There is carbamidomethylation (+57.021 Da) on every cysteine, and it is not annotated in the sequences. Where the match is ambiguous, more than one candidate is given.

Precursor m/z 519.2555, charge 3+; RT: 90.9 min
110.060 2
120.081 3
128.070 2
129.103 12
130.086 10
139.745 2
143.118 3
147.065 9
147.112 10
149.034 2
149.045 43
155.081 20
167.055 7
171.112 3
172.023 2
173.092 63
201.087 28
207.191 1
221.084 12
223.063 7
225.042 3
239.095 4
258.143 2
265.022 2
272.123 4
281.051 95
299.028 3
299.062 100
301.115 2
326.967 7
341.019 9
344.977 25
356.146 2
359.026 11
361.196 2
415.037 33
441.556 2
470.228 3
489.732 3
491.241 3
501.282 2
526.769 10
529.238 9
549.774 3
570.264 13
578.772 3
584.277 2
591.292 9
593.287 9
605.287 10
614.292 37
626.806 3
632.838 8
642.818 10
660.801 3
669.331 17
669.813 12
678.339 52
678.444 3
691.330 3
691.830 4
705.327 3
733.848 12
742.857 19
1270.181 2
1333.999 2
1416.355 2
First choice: unknown
Precursor neutral mass: 1554.745 Da

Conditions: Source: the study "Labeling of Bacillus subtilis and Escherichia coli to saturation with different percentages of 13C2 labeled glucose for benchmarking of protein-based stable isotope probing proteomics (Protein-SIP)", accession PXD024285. The study's record names Escherichia coli and Bacillus subtilis subsp. subtilis 6051-HGW. Recorded for this sample: strain: ATCC 6051; material: cells; medium: Bacillus minimal medium with glucose; treatment: glucose-2-13C labeling; dose: 0% 13C2 glucose (natural abundance). The enzyme used for digestion was trypsin. Mass spectrometer Q Exactive Plus, fragmentation HCD.